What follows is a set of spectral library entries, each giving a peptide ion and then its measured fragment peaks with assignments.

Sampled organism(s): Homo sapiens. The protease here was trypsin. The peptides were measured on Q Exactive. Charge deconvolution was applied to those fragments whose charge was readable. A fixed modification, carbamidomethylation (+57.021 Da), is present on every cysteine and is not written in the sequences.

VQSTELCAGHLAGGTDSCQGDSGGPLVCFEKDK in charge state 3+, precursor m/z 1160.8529
240.133	6	?
262.139	7	y(2)
274.091	11	?
292.104	8	?
301.115	5	internal QGD
315.166	16	b(3)
366.140	20	?
390.236	8	y(3)
442.871	5	?
511.294	5	?
519.276	9	y(4)
527.251	6	b(5)-H2O
578.879	5	?
666.346	27	y(5)
826.374	91	y(6)
925.439	27	y(7)
942.431	11	y(17)²⁺
1079.499	7	?
1083.492	16	b(10)
1107.475	18	y(21)²⁺
1128.175	6	?
1135.584	18	y(9)
1142.564	18	?
1192.596	11	y(10)
1196.574	8	b(11)
1199.529	7	y(23)²⁺
1249.624	18	y(11)
1267.617	7	b(12)
1268.593	7	?
1296.592	11	y(25)²⁺
1297.057	6	?
1336.660	40	y(12)
1337.646	8	?
1412.123	9	y(27)²⁺
1468.640	7	y(28)²⁺
1469.163	9	?
1508.704	43	y(14)
1583.707	6	y(30)²⁺
1627.222	23	y(31)²⁺
1628.184	9	?
1636.764	8	y(15)
1647.780	8	?
1883.839	8	y(17)
2214.917	7	b(22)-NH3
2284.982	19	y(22)
2878.437	7	?
3479.537	100	?
Chance of being right: 99%